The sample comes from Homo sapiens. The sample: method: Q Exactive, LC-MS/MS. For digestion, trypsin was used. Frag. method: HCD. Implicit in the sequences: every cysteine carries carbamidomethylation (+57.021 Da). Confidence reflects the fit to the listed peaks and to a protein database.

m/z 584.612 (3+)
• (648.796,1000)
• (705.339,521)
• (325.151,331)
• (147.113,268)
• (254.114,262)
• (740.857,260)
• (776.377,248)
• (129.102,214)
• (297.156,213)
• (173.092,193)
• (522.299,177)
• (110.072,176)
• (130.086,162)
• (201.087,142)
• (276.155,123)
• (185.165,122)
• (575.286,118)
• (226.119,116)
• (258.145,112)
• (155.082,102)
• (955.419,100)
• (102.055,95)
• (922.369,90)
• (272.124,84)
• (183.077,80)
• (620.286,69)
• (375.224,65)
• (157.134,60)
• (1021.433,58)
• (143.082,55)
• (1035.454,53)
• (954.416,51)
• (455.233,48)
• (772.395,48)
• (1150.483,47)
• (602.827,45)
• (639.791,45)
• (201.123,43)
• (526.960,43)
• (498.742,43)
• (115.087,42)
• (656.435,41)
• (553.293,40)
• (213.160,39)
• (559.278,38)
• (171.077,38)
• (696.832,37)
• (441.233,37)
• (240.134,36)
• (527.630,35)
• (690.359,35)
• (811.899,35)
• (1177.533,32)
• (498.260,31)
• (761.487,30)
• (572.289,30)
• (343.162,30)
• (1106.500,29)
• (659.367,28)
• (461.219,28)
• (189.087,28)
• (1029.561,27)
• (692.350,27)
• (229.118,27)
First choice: EAAALGSRGSCSTEVEK, 99%
Modifications: only the fixed ones
Cleavages seen: 10 of 16
From protein: V-type proton ATPase subunit G 1 (ATP6V1G1, O75348)
Location: 59-75
Species: Homo sapiens
Precursor neutral mass: 1750.814 Da
Assignments: 102.06 (a1); 115.09 (int. AA-CO); 129.10 (y1-H2O); 130.09 (y1-NH3); 143.08 (int. AA); 147.11 (y1); 171.08 (int. ST-H2O); 173.09 (a2); 183.08 (b2-H2O); 189.09 (int. ST); 201.09 (b2); 201.12 (int. EV-CO); 229.12 (int. EV); 254.11 (b3-H2O); 258.15 (y2-H2O); 272.12 (b3); 276.16 (y2); 325.15 (b4-H2O); 343.16 (b4); 375.22 (y3); 620.29 (y11^2); 639.79 (y12-H2O^2); 648.80 (y12^2); 692.35 (y6); 696.83 (y13-NH3^2); 705.34 (y13^2); 740.86 (y14^2); 776.38 (y15^2); 811.90 (y16^2)